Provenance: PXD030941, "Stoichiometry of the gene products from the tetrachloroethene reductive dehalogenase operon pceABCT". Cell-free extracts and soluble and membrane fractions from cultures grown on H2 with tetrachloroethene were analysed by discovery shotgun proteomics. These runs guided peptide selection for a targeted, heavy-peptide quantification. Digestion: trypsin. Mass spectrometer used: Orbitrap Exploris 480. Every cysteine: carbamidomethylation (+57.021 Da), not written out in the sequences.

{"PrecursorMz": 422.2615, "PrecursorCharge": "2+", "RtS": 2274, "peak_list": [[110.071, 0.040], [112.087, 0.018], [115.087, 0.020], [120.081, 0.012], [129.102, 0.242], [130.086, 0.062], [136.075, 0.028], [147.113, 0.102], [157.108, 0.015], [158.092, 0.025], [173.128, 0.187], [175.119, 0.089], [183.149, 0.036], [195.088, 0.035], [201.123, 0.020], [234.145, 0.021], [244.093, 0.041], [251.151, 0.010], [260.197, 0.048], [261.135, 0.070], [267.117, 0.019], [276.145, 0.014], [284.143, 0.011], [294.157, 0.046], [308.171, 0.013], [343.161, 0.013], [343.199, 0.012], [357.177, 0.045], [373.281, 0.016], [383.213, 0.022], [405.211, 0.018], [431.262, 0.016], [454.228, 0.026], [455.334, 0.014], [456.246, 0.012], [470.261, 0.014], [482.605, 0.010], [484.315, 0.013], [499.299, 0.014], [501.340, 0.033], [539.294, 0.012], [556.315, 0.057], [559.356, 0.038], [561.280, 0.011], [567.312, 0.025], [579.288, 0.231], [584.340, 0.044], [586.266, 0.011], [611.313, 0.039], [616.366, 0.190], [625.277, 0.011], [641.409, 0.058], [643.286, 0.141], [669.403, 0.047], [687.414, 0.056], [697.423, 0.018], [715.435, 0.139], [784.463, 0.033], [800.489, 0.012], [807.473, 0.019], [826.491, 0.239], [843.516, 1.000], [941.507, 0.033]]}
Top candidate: RQTLGLR - 90%
Chemical formula: C35H66N14O10
Theoretical neutral mass: 842.5086 Da
Precursor mass error: -0.2 ppm
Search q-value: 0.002
Precursor neutral mass: 842.508 Da
What each peak is: {"Imm-R-NH3": 112.087, "y1-H2O": 157.108, "y1-NH3": 158.092, "y1": 175.119, "b4": 499.299, "b5-NH3": 539.294, "b5": 556.315, "y5": 559.356, "a6": 641.409, "b6": 669.403, "y6": 687.414, "precursor": 843.516}